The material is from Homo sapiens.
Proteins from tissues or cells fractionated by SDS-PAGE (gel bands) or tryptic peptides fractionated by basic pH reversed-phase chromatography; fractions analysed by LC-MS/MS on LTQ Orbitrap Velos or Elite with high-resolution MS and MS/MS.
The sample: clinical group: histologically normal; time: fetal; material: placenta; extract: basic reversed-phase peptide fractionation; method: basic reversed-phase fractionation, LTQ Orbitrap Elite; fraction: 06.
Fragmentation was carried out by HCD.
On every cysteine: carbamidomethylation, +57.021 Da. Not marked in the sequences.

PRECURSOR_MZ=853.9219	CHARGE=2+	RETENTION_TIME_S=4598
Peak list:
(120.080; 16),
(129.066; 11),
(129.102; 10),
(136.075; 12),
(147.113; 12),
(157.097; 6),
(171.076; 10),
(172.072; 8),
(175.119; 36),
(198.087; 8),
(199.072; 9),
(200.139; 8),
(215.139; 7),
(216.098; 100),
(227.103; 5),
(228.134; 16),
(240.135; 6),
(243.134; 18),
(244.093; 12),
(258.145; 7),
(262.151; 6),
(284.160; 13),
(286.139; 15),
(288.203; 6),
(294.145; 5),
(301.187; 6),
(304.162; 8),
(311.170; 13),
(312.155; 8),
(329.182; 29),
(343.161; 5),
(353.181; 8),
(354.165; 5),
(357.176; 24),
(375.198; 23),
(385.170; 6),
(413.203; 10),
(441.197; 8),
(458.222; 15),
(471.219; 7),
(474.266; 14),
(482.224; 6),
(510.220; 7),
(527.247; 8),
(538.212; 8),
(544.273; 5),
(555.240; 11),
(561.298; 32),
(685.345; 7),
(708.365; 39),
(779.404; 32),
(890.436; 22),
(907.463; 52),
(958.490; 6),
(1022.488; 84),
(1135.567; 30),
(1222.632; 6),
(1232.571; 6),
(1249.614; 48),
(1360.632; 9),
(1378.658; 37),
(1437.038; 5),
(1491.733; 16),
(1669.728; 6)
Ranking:
* TNLENLDQAFSVAER (prob. 99%)
Chemical formula: C72H115N21O27 | Monoisotopic mass: 1705.8271 Da | Precursor mass error: +1.2 ppm | Explained intensity: 79% | Cleavages seen: 13 of 14 | Protein match: Plectin (PLEC, Q15149) | Neutral mass: 1705.829 Da
Peaks accounted for: 120.080 F immonium, 175.119 y1, 198.087 b2-18, 199.072 b2-17, 200.139 internal-NL-28, 215.139 internal-LE-28, 216.098 b2, 228.134 internal-NL, 240.135 internal-SVA-18, 243.134 internal-LE, 244.093 internal-EN, 258.145 internal-SVA, 301.187 a3, 304.162 y2, 311.170 b3-18, 312.155 b3-17, 329.182 b3, 343.161 internal-NLD, 357.176 internal-NLE, 375.198 y3, 441.197 b4-17, 458.222 b4, 471.219 internal-NLEN, 474.266 y4, 544.273 y5-17, 555.240 b5-17, 561.298 y5, 685.345 b6, 708.365 y6, 779.404 y7, 890.436 y8-17, 907.463 y8, 1022.488 y9, 1135.567 y10, 1249.614 y11, 1378.658 y12, 1491.733 y13